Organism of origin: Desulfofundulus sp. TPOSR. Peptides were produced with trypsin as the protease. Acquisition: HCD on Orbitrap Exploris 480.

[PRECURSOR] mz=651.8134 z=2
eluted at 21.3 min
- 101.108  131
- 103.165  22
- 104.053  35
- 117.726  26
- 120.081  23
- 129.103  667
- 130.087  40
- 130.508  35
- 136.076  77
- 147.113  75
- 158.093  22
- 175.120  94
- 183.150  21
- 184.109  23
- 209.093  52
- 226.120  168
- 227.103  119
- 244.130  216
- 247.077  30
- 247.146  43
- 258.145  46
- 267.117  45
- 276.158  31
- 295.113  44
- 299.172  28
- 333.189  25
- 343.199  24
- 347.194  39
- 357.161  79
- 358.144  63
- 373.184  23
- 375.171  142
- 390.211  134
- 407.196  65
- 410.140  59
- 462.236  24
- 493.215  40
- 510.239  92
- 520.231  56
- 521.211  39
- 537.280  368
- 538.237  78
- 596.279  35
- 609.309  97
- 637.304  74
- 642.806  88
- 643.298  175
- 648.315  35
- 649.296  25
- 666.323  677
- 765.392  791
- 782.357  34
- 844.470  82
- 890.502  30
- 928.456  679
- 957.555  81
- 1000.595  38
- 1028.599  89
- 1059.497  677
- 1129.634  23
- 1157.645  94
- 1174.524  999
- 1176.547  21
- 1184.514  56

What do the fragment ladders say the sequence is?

Neutral precursor mass: 1301.612 Da, from m/z 651.8134 at charge 2+.

In the y series, reading runs from the C-terminus and begins at water plus a proton (19.018):
y1 175.120: +156.102 = R
y3 333.189: +158.069 = a gap that fits A + S, or G + T (order open)
y4 390.211: +57.022 = G
y5 537.280: +147.069 = F
y6 666.323: +129.043 = E
y7 765.392: +99.069 = V
y8 928.456: +163.064 = Y
y9 1059.497: +131.041 = M
y10 1174.524: +115.027 = D
Step from the last y ion to MH+: 128.10 = K

For the b series, read from the N-terminus and start from a proton (1.007):
b2 244.130: +243.123 = a gap that fits D + K, or R + S (order open)
b3 375.171: +131.041 = M
b4 538.237: +163.066 = Y
b5 637.304: +99.067 = V

These steps get as far as KDMYVEFG[gap 158.069]R, leaving the gaps open.

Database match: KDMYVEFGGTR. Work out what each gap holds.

- GT: calculated 158.069, observed 158.069
Total: 1301.607 Da calculated, 1301.612 Da from the precursor.

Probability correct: 99%
Fragment matches: 1174.524 is y(10); 765.392 is y(7); 928.456 is y(8); 1059.497 is y(9); 666.323 is y(6); 537.280 is y(5); 244.130 is b(2); 643.298 is precursor-NH3^2+; 226.120 is b(2)-H2O; 375.171 is b(3); 390.211 is y(4); 101.108 is a(1); 227.103 is b(2)-NH3; 609.309 is a(5); 175.120 is y(1); 510.239 is a(4); 642.806 is precursor-H2O^2+; 357.161 is b(3)-H2O; 538.237 is b(4); 136.076 is Y immonium; 637.304 is b(5); 358.144 is b(3)-NH3; 410.140 is DMY internal; 267.117 is MY-CO internal; 295.113 is MY internal; 521.211 is b(4)-NH3; 104.053 is M immonium; 648.315 is y(6)-H2O; 247.077 is DM internal; 333.189 is y(3); 649.296 is y(6)-NH3; 373.184 is y(4)-NH3; 120.081 is F immonium; 158.093 is y(1)-NH3